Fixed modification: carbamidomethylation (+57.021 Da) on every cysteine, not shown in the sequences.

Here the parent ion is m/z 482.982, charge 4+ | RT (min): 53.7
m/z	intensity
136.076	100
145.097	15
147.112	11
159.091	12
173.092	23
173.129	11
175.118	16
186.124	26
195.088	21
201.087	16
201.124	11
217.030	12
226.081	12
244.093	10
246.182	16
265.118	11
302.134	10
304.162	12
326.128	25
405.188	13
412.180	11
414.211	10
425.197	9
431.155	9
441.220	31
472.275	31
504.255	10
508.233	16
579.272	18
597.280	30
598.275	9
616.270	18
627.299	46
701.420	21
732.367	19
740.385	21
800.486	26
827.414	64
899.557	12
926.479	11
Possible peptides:
  GHMVTAYENVSLWHER (0.99)
Modified residues: none
Calculated monoisotopic mass: 1927.8999 Da
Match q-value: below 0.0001
Source protein: Adenylosuccinate lyase (purB, P72478)
Location: 286-301
Observed mass: 1927.899 Da
Marked peaks:
136.076 → Y immonium
145.097 → internal TA-28
159.091 → W immonium
173.092 → internal TA
173.129 → internal VT-28
175.118 → y1
195.088 → b2
201.124 → internal VT
226.081 → internal EN-18
244.093 → internal EN
304.162 → y2
326.128 → b3
414.211 → y6(2+)
425.197 → b4
441.220 → y3
508.233 → b5-18
579.272 → b6-18
597.280 → b6
627.299 → y4
740.385 → y5
827.414 → y6
926.479 → y7
Probable second peptide in the scan: GKDWEITAEVVTKPEVK (4+), giving y1 147.112, b2 186.124, y2 246.182, y4 472.275, b5 616.270, y6 701.420, y7 800.486, y8 899.557

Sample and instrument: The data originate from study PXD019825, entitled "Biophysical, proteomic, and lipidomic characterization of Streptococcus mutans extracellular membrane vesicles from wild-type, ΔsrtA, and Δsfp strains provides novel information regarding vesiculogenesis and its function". The biological source of the sample is Streptococcus mutans serotype C. Sample conditions: material: cytoplasmic membrane; medium: Terleckyj defined medium; genotype: sfp deletion. Digestion of the proteins employed trypsin. Tandem mass spectra were obtained on Q Exactive HF.